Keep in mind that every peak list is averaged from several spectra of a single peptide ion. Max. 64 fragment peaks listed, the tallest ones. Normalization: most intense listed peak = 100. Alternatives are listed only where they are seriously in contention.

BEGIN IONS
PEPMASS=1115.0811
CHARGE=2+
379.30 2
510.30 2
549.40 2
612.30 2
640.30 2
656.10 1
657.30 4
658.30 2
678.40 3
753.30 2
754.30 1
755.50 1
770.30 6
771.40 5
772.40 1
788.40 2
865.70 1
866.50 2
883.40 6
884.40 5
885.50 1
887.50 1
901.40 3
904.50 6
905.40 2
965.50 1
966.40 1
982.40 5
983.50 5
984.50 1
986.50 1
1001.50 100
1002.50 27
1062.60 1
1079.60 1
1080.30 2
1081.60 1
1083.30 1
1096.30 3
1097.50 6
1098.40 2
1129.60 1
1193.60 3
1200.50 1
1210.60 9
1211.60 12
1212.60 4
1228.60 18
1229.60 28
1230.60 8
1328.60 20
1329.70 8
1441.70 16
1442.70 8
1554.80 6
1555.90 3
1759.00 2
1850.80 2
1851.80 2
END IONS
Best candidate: EVGANGFIIVDLPPEEAVGFR
P(correct): 0.99
Modifications: none; Elemental formula: C102H157N25O31; Calculated mass: 2228.1477 Da; Protein: Tryptophan synthase (trp2, O13831); Location: 121-141; Protein's organism: Schizosaccharomyces pombe
Interpreted peaks:
y5: 549.40
b7-H2O: 657.30
y6: 678.40
b8-H2O: 770.30
b9-H2O: 883.40
b9: 901.40
y8: 904.50
y8 13C: 905.40
b10-H2O: 982.40
y9: 1001.50
y9 13C: 1002.50
b12-H2O: 1210.60
b12-NH3 or y11-H2O: 1211.60
b12: 1228.60
y11: 1229.60
y11 13C: 1230.60
y12: 1328.60
y12 13C: 1329.70
y13: 1441.70
y13 13C: 1442.70
y14: 1554.80
y14 13C: 1555.90
b18: 1850.80
b18 13C: 1851.80

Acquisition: Sampled organism(s): Schizosaccharomyces pombe. Ion dissociation was performed by CID. Low-resolution MS/MS; allow 0.5 m/z on fragment masses.